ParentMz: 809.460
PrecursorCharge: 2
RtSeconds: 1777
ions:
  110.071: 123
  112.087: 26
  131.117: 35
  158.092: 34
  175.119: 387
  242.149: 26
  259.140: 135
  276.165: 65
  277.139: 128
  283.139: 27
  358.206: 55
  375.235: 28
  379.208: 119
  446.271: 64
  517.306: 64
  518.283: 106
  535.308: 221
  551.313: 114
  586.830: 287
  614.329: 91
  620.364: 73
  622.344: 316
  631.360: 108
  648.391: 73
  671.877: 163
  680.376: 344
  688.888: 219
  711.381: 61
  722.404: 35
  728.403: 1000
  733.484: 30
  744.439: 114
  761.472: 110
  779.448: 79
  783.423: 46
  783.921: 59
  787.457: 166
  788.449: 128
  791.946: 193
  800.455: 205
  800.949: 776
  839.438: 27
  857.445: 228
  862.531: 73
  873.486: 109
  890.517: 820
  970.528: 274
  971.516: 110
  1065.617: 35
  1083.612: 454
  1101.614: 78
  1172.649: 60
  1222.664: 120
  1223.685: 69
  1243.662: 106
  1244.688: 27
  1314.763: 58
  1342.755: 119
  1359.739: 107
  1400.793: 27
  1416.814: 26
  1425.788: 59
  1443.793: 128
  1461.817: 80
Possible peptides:
* LQHRLIEPNAAVTR [99%]
Modifications: none
Intensity explained: 82%
Bond coverage: 11 of 13
Source protein: 4-hydroxy-2-oxoglutarate aldolase, mitochondrial (HOGA1, Q86XE5)
Precursor neutral mass: 1616.905 Da
Fragment assignments: 728.403 [y7] | 890.517 [b7] | 800.949 [precursor-NH3^2+] | 1083.612 [y10] | 175.119 [y1] | 680.376 [y12-NH3^2+] | 622.344 [b11^2+] | 586.830 [b10^2+] | 970.528 [y9] | 857.445 [y8] | 535.308 [b4] | 688.888 [y12^2+] | 800.455 [precursor-H2O^2+] | 671.877 [b12^2+] | 259.140 [y2-NH3] | 1443.793 [b13] | 110.071 [imm. H] | 379.208 [b3] | 1342.755 [b12] | 551.313 [b9^2+] | 761.472 [b6] | 873.486 [b7-NH3] | 1359.739 [y12-NH3] | 518.283 [b4-NH3] | 614.329 [y6-NH3] | 1101.614 [b9] | 620.364 [y11^2+] | 648.391 [b5] | 276.165 [y2] | 517.306 [y5] | 446.271 [y4] | 711.381 [y7-NH3] | 1172.649 [b10] | 1425.788 [b13-H2O] | 1314.763 [a12] | 358.206 [y3-NH3] | 722.404 [b13^2+] | 158.092 [y1-NH3] | 733.484 [a6] | 375.235 [y3] | 283.139 [PNA internal] | 839.438 [y8-H2O] | 112.087 [imm. R-NH3] | 242.149 [b2]

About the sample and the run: The origin of the sample is Homo sapiens. Protein digestion was performed with trypsin. Frag. method: HCD.